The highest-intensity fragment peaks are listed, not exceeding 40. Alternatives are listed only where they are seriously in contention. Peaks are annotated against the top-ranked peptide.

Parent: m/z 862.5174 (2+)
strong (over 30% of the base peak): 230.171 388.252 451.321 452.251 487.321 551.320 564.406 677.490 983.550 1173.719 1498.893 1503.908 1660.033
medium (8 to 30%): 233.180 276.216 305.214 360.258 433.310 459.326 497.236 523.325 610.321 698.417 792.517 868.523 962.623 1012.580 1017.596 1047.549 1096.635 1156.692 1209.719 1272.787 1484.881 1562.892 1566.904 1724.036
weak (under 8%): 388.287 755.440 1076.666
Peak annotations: intact tag (305.214), y_1-H2O (433.310), y_1 (451.321), b_1 (452.251), b_2-CH4SO (487.321), int PNGLD (497.236), a_2 (523.325), b_2 (551.320), y_2 (564.406), int PNGLDI (610.321), y_3 (677.490), b_4-CH4SO (698.417), b_5-CH4SO (755.440), y_4 (792.517), b_6-CH4SO (868.523), y_6 (962.623), b_7-CH4SO (983.550), b_7 (1047.549), y_7 (1076.666), b_8-CH4SO (1096.635), y_8-NH3 (1156.692), y_8 (1173.719), b_9-CH4SO (1209.719), y_9 (1272.787), precursor (1724.036)
Best candidate: (+304.21)-M(+15.99)VPNGLDILK(+304.21)
Match confidence: firm
Modified residues: a TMTpro tag on the N-terminus, oxidation on M1 and a TMTpro tag on K10
Chemical formula: C65[13C]14H136N14[15N]4O21S
Calculated monoisotopic mass: 1723.0199 Da
Bond coverage: 8 of 9
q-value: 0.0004
Protein match: Glycogen debranching enzyme (AGL, P35573)
Protein positions: 1167-1176
Species: Homo sapiens
Observed mass: 1723.020 Da
Residues the ladder does not order: G5-L6

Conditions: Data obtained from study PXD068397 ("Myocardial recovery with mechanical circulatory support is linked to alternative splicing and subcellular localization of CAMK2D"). In terms of species, the sample is from Homo sapiens. Protease used: trypsin. The instrument was Q Exactive HF-X. Fragments with a clear isotope pattern were recalculated as singly charged ions.